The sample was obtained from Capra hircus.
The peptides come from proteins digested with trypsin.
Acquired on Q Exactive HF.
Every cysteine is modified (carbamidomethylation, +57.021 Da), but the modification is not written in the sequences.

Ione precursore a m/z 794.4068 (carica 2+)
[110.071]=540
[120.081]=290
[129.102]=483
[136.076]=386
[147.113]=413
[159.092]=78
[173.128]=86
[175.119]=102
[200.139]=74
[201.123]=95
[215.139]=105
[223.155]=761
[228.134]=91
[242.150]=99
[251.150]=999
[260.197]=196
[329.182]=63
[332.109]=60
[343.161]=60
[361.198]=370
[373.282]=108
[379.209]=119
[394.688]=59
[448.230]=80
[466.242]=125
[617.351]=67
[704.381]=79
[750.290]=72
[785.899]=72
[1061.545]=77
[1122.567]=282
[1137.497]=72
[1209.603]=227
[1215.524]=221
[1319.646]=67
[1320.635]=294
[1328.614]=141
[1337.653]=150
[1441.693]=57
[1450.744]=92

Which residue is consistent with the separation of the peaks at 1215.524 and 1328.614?
The distance between the peaks is 113.090, which fits the residue mass of leucine or isoleucine (L/I), 113.084.

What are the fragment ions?
| m/z | ion |
|---|---|
| 110.07 | immonium H |
| 120.08 | immonium F |
| 129.10 | y1-H2O |
| 147.11 | y1 |
| 223.16 | a2 |
| 242.15 | int(LQ) |
| 251.15 | b2 |
| 260.20 | y2 |
| 329.18 | int(LQS) |
| 361.20 | b3-H2O |
| 373.28 | y3 |
| 379.21 | b3 |
| 448.23 | b4-H2O |
| 466.24 | b4 |
| 617.35 | y5 |
| 785.90 | precursor-NH3++ |
| 1122.57 | y10 |
| 1209.60 | y11 |
| 1215.52 | b11 |
| 1319.65 | y12-H2O |
| 1320.64 | y12-NH3 |
| 1328.61 | b12 |
| 1337.65 | y12 |
| 1441.69 | b13 |
| 1450.74 | y13 |

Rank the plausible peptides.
{"HLQSPSSSFEDLLK": 0.99}

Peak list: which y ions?
y1, y2, y3, y5, y10, y11, y12 and y13.

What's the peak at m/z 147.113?
The m/z 147.113 peak is y1, meaning the last residue (K), charge 1+.

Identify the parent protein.
Chromosome 6 open reading frame 58 (C6orf58, A0A452EIP5), residues 193 to 206; it is shared, with other genes numbering 2.

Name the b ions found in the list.
b2, b3, b4, b11, b12 and b13.